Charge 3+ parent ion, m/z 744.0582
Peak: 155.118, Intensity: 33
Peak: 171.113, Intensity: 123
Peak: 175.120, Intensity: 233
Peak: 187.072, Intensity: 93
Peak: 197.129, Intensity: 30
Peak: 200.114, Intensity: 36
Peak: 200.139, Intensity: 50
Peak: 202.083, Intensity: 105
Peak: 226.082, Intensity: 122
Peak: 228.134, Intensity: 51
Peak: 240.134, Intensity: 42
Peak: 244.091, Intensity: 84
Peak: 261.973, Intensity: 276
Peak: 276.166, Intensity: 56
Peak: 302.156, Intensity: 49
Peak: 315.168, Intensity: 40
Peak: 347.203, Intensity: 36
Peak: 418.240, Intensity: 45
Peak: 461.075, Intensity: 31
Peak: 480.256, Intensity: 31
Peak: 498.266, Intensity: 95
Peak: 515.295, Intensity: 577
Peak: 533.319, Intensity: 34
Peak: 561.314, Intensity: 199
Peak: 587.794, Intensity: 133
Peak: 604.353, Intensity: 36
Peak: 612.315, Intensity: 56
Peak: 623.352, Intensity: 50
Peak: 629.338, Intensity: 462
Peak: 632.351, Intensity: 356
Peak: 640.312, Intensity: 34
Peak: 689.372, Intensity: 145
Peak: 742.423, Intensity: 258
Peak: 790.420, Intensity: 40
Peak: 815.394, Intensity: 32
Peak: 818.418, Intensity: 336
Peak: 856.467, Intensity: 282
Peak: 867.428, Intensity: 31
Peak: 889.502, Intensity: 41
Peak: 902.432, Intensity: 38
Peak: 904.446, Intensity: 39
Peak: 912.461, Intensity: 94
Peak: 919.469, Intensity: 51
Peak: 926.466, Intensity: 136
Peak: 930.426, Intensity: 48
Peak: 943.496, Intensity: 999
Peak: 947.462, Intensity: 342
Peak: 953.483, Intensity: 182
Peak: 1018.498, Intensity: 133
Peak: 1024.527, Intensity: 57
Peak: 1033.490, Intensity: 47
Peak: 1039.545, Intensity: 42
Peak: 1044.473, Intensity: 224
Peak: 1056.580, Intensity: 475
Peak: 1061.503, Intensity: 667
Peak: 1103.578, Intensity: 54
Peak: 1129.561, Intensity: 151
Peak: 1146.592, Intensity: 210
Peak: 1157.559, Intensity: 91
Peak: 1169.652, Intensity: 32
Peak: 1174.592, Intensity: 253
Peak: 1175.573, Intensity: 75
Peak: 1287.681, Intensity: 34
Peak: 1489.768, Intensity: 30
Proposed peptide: (+43.01)-RTFLAGEENLLSNLNPAATR
Reliability: medium, 80%
Next best: none
Marked peaks:
mz,ion
175.120,y1
187.072,internal GE
200.114,b1
200.139,internal NL-CO
202.083,internal SN
226.082,internal EN-H2O
228.134,internal NL
240.134,internal PAA
244.091,internal EN
276.166,y2
315.168,y6^2+
347.203,y3
418.240,y4
498.266,y5-NH3
515.295,y5
533.319,a4
561.314,b4
587.794,b10^2+
604.353,a5
612.315,y6-NH3
629.338,y6
632.351,b5
689.372,b6
742.423,y7
790.420,a7
818.418,b7
856.467,y8
919.469,a8
926.466,y9-NH3
930.426,b8-NH3
943.496,y9
947.462,b8
1039.545,y10-NH3
1044.473,b9-NH3
1056.580,y10
1061.503,b9
1146.592,a10
1157.559,b10-NH3
1169.652,y11
1174.592,b10
1287.681,b11

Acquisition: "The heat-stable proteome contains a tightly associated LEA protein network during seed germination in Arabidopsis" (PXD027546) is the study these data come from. Derived from Arabidopsis thaliana. The study follows Arabidopsis seed germination over 72 hours, from dry seed through 24, 36, 48, 60 and 72 hours after imbibition. It focuses on the heat-stable proteome, including late embryogenesis abundant proteins, alongside primary metabolites. Three biological replicates per time point were used for proteomics. Recorded for this sample: strain: Col-0; genotype: wild type; extract: heat-stable protein fraction. The peptides result from digestion with trypsin. Setup: Q Exactive HF, HCD.